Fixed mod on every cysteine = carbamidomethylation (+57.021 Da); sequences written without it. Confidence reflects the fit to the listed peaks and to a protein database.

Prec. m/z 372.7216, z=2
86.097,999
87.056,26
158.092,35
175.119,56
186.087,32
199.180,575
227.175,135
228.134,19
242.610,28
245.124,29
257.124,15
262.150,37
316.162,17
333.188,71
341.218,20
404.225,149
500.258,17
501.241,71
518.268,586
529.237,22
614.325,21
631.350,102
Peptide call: LLNAASR
Estimated confidence: 0.90
Other candidates: LINAASR (0.10)
Leucine and isoleucine cannot be told apart here.
Formula: C31H57N11O10 | Matched intensity: 98% | Residues whose order the peaks leave open: none
Labelled peaks under the best match:
y1: 175.12
y2: 262.15
y3: 333.19
y4: 404.23
y5: 518.27
y6: 631.35
b2: 227.18
b3: 341.22
y1-NH3: 158.09
y2-NH3: 245.12
y3-NH3: 316.16
y5-H2O: 500.26
y5-NH3: 501.24
y6-NH3: 614.33
a2: 199.18
NA internal: 186.09
LN internal: 228.13
NAA internal: 257.12
imm(L/I): 86.10
imm(N): 87.06

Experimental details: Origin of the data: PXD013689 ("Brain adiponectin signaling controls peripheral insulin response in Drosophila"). The origin of the sample is Drosophila melanogaster. Sample details: material: whole larvae lysate; extract: anti-Myc immunoprecipitation. Protease for the digest: trypsin. Which instrument? Q Exactive.